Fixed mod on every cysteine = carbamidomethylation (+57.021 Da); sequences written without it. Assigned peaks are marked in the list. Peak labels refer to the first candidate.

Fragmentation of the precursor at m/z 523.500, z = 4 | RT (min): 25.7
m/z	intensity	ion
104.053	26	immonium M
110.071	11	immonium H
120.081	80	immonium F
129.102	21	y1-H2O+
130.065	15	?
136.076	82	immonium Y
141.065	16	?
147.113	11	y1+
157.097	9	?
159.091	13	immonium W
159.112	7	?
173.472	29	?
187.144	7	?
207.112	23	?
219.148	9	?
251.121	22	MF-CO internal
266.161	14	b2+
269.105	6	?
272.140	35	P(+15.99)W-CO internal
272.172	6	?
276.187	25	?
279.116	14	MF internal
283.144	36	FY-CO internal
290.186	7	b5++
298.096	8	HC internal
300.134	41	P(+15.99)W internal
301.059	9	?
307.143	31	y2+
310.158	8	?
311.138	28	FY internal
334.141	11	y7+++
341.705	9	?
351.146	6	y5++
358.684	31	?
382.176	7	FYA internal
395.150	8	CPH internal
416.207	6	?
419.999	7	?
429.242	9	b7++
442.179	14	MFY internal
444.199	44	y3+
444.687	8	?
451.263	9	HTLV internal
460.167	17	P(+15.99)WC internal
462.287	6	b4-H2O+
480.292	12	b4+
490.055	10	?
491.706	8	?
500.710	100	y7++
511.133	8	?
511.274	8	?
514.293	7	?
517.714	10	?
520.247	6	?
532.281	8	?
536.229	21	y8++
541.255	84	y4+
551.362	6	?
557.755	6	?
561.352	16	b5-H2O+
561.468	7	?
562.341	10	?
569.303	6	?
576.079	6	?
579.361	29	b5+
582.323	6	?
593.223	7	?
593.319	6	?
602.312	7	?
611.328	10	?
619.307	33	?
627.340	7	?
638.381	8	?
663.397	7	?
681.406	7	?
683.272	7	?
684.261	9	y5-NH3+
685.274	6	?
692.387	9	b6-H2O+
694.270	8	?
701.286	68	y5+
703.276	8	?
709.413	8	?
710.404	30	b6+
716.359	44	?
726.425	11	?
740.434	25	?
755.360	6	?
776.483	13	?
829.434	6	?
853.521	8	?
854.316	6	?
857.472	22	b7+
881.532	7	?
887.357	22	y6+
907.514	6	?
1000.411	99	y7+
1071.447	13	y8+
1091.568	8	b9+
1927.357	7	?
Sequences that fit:
* KHTLVMFYAP(+15.99)WCPHCK: 70%
* KHTLVMFYAPW(+15.99)CPHCK: 30%
The doubt is over which residue is modified.
Protein match: Protein disulfide-isomerase A5 (Pdia5, Q921X9) | Residues: 413-428

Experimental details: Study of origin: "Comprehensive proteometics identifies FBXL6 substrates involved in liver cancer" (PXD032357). Sample organism: Mus musculus. Conditions of this sample: material: liver tissue; health: tumour-adjacent tissue. Digestion protease: trypsin. Setup: Orbitrap Fusion, HCD.